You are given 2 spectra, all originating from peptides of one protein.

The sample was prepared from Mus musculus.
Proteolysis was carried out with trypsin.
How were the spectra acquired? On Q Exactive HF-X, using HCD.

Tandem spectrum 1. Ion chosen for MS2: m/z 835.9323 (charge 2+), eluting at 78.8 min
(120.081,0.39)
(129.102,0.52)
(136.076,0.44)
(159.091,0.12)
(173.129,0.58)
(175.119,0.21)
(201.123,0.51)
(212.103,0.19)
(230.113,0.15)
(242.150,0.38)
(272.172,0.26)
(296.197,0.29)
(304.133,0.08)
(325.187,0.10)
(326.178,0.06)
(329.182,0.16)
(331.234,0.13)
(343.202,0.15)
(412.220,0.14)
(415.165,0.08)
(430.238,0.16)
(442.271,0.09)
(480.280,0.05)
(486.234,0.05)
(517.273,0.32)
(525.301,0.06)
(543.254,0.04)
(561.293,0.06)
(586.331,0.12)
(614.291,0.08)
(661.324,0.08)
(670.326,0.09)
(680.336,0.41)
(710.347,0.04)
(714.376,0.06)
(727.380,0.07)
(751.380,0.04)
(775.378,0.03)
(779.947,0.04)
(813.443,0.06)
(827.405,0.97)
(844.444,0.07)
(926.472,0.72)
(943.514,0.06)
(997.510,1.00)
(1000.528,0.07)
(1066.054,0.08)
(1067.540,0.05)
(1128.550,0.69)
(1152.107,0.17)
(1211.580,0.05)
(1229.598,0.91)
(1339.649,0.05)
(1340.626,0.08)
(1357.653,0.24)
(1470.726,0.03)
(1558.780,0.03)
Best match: LSLQTMAVFYSSAPR - confident, 99%
Fragment assignments:
y9: 997.51
y7: 827.41
y11: 1229.60
y8: 926.47
y10: 1128.55
a2: 173.13
b2: 201.12
imm Y: 136.08
y6: 680.34
imm F: 120.08
int(LQ): 242.15
y5: 517.27
b3-H2O: 296.20
y2: 272.17
y12: 1357.65
y1: 175.12
int(QT-H2O): 212.10
y4: 430.24
int(SLQ): 329.18
int(QT): 230.11
y12-H2O 2+: 670.33
int(TMA): 304.13
y12-NH3: 1340.63
b7-H2O: 727.38
b5-H2O: 525.30
y11-H2O: 1211.58
y12-H2O: 1339.65

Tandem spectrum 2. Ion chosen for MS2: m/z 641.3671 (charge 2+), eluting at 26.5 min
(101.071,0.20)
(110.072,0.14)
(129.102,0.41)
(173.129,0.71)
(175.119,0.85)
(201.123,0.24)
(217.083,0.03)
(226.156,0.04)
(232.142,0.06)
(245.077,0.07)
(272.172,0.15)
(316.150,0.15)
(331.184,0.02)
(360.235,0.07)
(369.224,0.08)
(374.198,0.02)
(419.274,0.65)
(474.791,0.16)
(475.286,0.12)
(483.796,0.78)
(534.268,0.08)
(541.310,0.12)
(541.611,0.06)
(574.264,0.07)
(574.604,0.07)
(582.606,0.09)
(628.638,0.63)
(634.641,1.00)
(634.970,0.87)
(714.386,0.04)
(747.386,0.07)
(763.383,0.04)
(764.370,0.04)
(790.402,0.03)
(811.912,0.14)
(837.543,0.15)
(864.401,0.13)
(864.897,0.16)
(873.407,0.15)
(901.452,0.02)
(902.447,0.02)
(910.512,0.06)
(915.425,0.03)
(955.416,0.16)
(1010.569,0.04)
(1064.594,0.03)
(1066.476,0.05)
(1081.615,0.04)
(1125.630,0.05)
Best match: SLDEPALKRPR - confident, 99%
Fragment assignments:
y1: 175.12
y8 2+: 483.80
a2: 173.13
y7 2+: 419.27
b2: 201.12
y8-H2O 2+: 474.79
y2: 272.17
b3: 316.15
y7: 837.54
y9 2+: 541.31
y8-NH3 2+: 475.29
int(DE): 245.08
y9: 1081.62
b9: 1010.57
int(DE-CO): 217.08
y9-NH3: 1064.59

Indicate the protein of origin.
Mediator of RNA polymerase II transcription subunit 16 (Med16, Q6PGF3).

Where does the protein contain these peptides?
LSLQTMAVFYSSAPR (385-399), SLDEPALKRPR (400-410).

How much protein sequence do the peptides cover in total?
That is 26 of 828 residues, so 3%.